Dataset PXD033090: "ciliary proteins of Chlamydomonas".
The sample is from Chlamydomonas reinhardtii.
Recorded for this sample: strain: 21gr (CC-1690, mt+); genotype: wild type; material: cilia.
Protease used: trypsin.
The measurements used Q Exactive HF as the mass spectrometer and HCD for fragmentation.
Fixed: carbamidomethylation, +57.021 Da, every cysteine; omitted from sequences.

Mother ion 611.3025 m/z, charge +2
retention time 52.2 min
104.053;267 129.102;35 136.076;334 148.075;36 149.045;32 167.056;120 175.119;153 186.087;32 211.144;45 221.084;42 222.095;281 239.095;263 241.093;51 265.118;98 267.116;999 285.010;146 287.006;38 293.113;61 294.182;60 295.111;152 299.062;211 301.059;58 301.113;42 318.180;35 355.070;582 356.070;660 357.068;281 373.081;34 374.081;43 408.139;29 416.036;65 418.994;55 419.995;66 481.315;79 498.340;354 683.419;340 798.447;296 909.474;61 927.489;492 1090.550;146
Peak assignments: y1 (175.119), y4 (498.340), y6 (683.419), y7 (798.447), y8 (927.489), y9 (1090.550), b2 (295.111), y4-NH3 (481.315), y8-H2O (909.474), a2 (267.116), int(GQ) (186.087), int(PL) (211.144), int(YE-CO) (265.118), int(YE) (293.113), int(DGQ) (301.113), int(YED) (408.139), immonium M (104.053), immonium Y (136.076)
First choice: MYEDGQPLIR
Est. probability: 0.99
PTMs: none
Monoisotopic mass: 1220.5860 Da
Share of listed intensity explained: 55%
Cleavages seen: 6 of 9
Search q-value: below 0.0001
Protein: cGMP-dependent protein kinase (CPKG1, Q695H0)
Residues: 322-331
Species: Chlamydomonas reinhardtii
Observed mass: 1220.590 Da